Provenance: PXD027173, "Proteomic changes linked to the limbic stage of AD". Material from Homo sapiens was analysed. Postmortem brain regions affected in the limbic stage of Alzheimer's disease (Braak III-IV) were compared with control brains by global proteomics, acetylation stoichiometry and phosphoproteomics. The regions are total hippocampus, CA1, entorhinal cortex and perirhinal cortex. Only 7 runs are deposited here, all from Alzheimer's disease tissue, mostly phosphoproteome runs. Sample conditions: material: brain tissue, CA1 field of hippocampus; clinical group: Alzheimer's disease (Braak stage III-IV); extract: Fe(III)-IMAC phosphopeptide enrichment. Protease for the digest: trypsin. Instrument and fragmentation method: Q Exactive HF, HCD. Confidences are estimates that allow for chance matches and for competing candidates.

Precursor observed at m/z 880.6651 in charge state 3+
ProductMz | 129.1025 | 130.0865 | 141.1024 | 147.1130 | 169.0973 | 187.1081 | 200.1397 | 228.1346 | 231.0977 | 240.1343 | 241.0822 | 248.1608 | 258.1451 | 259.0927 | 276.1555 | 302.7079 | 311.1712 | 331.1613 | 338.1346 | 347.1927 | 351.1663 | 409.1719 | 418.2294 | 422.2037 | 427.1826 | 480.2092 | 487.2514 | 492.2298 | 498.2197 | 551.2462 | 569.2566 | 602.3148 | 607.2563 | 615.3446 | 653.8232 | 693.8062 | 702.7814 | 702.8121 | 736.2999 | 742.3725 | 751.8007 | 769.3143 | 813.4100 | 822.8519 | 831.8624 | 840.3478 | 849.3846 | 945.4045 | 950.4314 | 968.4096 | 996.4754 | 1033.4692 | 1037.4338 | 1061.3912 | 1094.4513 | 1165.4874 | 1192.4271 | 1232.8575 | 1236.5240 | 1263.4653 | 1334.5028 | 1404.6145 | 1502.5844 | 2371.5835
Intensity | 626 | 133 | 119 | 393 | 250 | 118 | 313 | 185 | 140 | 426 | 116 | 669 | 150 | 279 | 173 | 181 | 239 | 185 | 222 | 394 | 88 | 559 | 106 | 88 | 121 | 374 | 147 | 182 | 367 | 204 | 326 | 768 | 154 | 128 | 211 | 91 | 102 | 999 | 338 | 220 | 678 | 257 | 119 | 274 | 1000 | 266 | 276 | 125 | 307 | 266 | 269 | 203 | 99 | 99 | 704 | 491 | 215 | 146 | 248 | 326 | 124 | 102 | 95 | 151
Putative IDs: {"KSDGVKESS[Phospho]ES[Phospho]TNT[Phospho]TIEDEDTK": 0.20, "KSDGVKES[Phospho]SES[Phospho]TNT[Phospho]TIEDEDTK": 0.15, "KSDGVKES[Phospho]S[Phospho]ESTNT[Phospho]TIEDEDTK": 0.15, "KSDGVKESSES[Phospho]T[Phospho]NT[Phospho]TIEDEDTK": 0.10}
The site of the modification is ambiguous.
Fragment ions, taking the likeliest candidate: y1-H2O = 129.1025 | y1-NH3 = 130.0865 | y1 = 147.1130 | y2 = 248.1608 | b3 = 331.1613 | b5 = 487.2514 | y4 = 492.2298 | y5 = 607.2563 | b6 = 615.3446 | y6 = 736.2999 | b8-H2O = 813.4100 | y7 = 849.3846 | y8 = 950.4314 | y9-H3PO4 = 1033.4692